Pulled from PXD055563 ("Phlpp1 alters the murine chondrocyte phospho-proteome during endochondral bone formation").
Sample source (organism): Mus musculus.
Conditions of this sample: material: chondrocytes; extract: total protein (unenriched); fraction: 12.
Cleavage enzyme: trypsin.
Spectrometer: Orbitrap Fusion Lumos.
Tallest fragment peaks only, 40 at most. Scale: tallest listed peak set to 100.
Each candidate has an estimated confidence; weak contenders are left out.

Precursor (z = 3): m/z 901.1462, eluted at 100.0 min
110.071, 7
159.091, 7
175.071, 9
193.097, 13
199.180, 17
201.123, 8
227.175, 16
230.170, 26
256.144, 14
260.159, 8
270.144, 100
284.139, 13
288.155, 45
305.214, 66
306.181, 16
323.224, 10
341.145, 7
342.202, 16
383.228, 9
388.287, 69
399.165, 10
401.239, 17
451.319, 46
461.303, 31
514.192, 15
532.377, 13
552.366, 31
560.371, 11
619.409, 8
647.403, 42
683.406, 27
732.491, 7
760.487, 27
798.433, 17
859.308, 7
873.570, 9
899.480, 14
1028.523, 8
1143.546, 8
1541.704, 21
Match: SSILLDVK[TMTpro]PWDDETDMTK[TMTpro]
Estimated probability: 99%
PTMs: a TMTpro tag on K8 and a TMTpro tag on K18
Molecular formula: C107[13C]14H195N23[15N]4O39S
Calculated mass: 2700.4177 Da
Precursor mass error: -0.4 ppm
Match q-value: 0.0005
Neutral mass: 2700.417 Da
Explained peaks:
451.32: y1
552.37: y2
683.41: y3
798.43: y4
899.48: y5
1028.52: y6
1143.55: y7
1541.70: y10
175.07: b2
288.16: b3
401.24: b4
270.14: b3-H2O
383.23: b4-H2O
260.16: a3
199.18: internal IL-CO
201.12: internal SI
227.18: internal IL
256.14: internal PW-CO
284.14: internal PW
342.20: internal LLD
399.17: internal PWD
514.19: internal PWDD
532.38: internal VK[TMTpro]
647.40: internal DVK[TMTpro]
760.49: internal LDVK[TMTpro]
159.09: immonium W
305.21: whole tag